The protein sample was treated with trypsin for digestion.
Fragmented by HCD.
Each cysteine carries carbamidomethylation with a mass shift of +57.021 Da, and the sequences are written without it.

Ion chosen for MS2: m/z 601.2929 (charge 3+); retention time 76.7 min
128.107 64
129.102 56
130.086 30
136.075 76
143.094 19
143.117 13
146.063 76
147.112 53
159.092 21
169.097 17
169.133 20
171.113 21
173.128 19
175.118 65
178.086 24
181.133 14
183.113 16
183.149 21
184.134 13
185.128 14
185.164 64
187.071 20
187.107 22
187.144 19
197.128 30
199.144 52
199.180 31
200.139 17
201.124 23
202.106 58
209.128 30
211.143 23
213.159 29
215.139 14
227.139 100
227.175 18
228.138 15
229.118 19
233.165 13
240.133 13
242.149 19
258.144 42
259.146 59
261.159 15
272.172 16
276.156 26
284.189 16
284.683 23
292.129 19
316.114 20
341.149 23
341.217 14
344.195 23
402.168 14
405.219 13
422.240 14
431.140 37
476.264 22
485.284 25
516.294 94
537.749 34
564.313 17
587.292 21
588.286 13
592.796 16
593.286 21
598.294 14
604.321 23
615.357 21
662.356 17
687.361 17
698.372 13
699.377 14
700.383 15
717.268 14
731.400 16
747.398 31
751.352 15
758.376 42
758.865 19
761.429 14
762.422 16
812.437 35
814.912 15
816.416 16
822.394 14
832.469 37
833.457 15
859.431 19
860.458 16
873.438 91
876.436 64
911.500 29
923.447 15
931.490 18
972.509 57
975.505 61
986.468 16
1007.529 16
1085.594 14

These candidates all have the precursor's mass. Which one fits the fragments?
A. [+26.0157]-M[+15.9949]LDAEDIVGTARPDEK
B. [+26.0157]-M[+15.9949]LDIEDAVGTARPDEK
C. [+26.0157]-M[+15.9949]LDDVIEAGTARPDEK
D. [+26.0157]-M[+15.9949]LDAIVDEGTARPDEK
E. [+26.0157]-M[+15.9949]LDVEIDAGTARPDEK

(A)

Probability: 90%
What each peak is:
| m/z | ion |
|---|---|
| 129.102 | y_1-H2O |
| 130.086 | y_1-NH3 |
| 146.063 | a_1 |
| 147.112 | y_1 |
| 258.144 | y_2-H2O |
| 259.146 | a_2 |
| 276.156 | y_2 |
| 316.114 | internal DAE |
| 402.168 | b_3 |
| 431.140 | internal DAED |
| 717.268 | b_6 |
| 758.376 | y_14^2 |
| 814.912 | y_15^2 |
| 816.416 | y_7 |
| 873.438 | y_8 |
| 972.509 | y_9 |
| 986.468 | b_9 |
| 1085.594 | y_10 |